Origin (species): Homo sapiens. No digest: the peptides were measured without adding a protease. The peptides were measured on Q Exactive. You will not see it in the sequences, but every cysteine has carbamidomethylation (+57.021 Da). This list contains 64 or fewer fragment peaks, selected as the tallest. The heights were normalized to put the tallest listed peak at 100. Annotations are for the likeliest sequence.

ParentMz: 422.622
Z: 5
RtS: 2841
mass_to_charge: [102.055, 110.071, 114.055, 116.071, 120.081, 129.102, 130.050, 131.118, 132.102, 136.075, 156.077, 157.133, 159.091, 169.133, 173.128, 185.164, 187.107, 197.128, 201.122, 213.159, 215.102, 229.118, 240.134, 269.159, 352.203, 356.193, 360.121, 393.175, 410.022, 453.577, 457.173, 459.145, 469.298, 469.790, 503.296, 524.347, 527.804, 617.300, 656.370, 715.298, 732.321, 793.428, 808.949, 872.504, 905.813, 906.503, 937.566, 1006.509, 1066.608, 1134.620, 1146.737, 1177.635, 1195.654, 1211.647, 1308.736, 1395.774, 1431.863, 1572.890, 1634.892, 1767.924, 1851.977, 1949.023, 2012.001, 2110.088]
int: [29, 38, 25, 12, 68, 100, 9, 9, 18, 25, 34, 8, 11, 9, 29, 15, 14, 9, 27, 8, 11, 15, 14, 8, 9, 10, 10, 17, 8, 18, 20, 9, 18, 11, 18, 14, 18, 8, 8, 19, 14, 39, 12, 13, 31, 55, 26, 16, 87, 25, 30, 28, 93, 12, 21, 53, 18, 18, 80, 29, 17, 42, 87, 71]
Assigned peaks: 937.566 -> y7, 1066.608 -> y8, 1195.654 -> y9, 1308.736 -> y10, 1395.774 -> y11, 1767.924 -> y14, 2012.001 -> y16, 1006.509 -> y16++, 457.173 -> b4, 1177.635 -> y9-H2O, 1634.892 -> y13-H2O, 393.175 -> b4-CH4SO, 360.121 -> internal-PM(+15.99)D, 102.055 -> Imm-E, 120.081 -> Imm-F
Best candidate: PPM(+15.99)DEKSLEEARKIFRF
Confidence: 98%
Monoisotopic mass: 2108.0725 Da
Intensity explained: 40%
Cleavages seen: 8 of 16
Precursor neutral mass: 2108.074 Da
Residues the ladder does not order: P2-M3, E5-K6, A11-F17